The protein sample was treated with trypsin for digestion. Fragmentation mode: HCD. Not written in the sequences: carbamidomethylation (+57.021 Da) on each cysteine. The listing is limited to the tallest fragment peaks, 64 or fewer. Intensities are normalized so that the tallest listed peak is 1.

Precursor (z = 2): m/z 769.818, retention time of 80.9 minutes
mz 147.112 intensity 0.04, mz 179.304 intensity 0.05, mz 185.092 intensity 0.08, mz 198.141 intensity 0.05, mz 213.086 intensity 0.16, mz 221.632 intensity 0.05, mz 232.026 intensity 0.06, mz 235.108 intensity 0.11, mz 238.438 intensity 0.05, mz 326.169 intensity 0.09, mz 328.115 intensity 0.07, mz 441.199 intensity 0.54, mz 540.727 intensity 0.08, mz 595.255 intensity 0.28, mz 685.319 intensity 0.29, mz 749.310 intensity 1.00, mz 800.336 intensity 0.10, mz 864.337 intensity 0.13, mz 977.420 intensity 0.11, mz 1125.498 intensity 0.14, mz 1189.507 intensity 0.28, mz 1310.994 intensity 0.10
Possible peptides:
1) FSDPDLDPDEM[+15.9949]NK (99%)
Chemical formula: C64H95N15O27S | Explained intensity: 81% | Source protein: Energy-dependent translational throttle protein EttA (ettA, A0A1Z3NA05) | Observed mass: 1537.621 Da | Residues whose order the peaks leave open: F1-S2, P4-D5, P8-N12
Peak assignments: {"147.11": "y1", "185.09": "int. DP-CO", "213.09": "int. DP", "235.11": "b2", "326.17": "int. PDL", "328.12": "int. DPD", "441.20": "int. DPDL", "595.26": "y10(2+)", "749.31": "y6", "800.34": "y7-CH4SO", "864.34": "y7", "977.42": "y8", "1125.50": "y10-CH4SO", "1189.51": "y10"}